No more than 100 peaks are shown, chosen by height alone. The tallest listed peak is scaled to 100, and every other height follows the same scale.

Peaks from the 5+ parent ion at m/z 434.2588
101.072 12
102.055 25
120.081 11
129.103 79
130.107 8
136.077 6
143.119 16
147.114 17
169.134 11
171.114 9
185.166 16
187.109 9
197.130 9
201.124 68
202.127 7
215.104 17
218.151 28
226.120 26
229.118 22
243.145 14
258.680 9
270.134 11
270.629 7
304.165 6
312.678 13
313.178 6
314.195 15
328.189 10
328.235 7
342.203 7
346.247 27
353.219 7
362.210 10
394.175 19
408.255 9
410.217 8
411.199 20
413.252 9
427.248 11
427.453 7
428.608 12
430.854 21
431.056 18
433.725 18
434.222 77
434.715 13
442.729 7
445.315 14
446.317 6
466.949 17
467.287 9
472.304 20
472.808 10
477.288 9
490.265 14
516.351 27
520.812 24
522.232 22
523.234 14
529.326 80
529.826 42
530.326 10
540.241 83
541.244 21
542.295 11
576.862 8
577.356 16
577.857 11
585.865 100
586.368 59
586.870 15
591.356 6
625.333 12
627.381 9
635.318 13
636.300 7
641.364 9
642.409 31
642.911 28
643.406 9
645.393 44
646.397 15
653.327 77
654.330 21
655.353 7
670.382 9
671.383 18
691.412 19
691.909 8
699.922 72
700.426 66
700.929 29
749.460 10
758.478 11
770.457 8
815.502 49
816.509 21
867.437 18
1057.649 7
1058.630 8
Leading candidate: QGNKELVDLINKGIEAVKAK (0.99)
Modified residues: none; Calculated mass: 2166.2372 Da; Mass error: +9.4 ppm; Share of listed intensity explained: 80%; Bond coverage: 14 of 19; Protein: Amino acid ABC transporter, periplasmic amino acid-binding protein (DVU_1238, Q72CP5); Location: 214-233; Species: Nitratidesulfovibrio vulgaris; Neutral mass: 2166.258 Da; Order not fixed by the main ion series: Q1-L6
What each peak is:
y1	147.114
y2	218.151
y3	346.247
y4	445.315
y5	516.351
y5²⁺	258.680
y6	645.393
y7	758.478
y8	815.502
y8²⁺	408.255
y9²⁺	472.304
y10	1057.649
y10²⁺	529.326
y10³⁺	353.219
y11²⁺	585.865
y12²⁺	642.409
y12³⁺	428.608
y13²⁺	699.922
y13³⁺	466.949
y14²⁺	749.460
b8²⁺	442.729
y1-H2O	129.103
y2-NH3	201.124
y3-H2O	328.235
y6-H2O	627.381
y6-H2O²⁺	314.195
y10-NH3²⁺	520.812
y11-H2O²⁺	576.862
y11-NH3²⁺	577.356
y13-NH3²⁺	691.412
b4-H2O	410.217
b4-NH3	411.199
b5-NH3	540.241
b5-H2O²⁺	270.134
b5-NH3²⁺	270.629
b6-NH3	653.327
b8-NH3	867.437
b9-H2O²⁺	490.265
a1	101.072
precursor-NH3⁵⁺	430.854
internal GI-CO	143.119
internal GI	171.114
internal VD-CO	187.109
internal VD	215.104
internal DL	229.118
internal NK	243.145
internal LVD	328.189
internal ELV	342.203
internal INKG	413.252
E immonium	102.055
y1-H2O M+1	130.107
y2-NH3 M+1	202.127
precursor-NH3⁵⁺ M+1	431.056
y4 M+1	446.317
y13³⁺ M+1	467.287
y9²⁺ M+1	472.808
y10²⁺ M+1	529.826
y10²⁺ M+2	530.326
b5-NH3 M+1	541.244
y11-NH3²⁺ M+1	577.857
y11²⁺ M+1	586.368
y11²⁺ M+2	586.870
y12²⁺ M+1	642.911
y6 M+1	646.397
b6-NH3 M+1	654.330
y13-NH3²⁺ M+1	691.909
y13²⁺ M+1	700.426
y13²⁺ M+2	700.929
y8 M+1	816.509

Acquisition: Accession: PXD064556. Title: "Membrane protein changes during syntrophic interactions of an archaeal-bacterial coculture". The study covers Nitratidesulfovibrio vulgaris str. Hildenborough and Methanococcus maripaludis S2. Conditions of this sample: material: whole cells; medium: CCMA medium, anaerobic, 37 °C; time: stationary phase. Enzyme used for proteolysis: trypsin. Spectra were recorded on Orbitrap Exploris 480 using HCD fragmentation.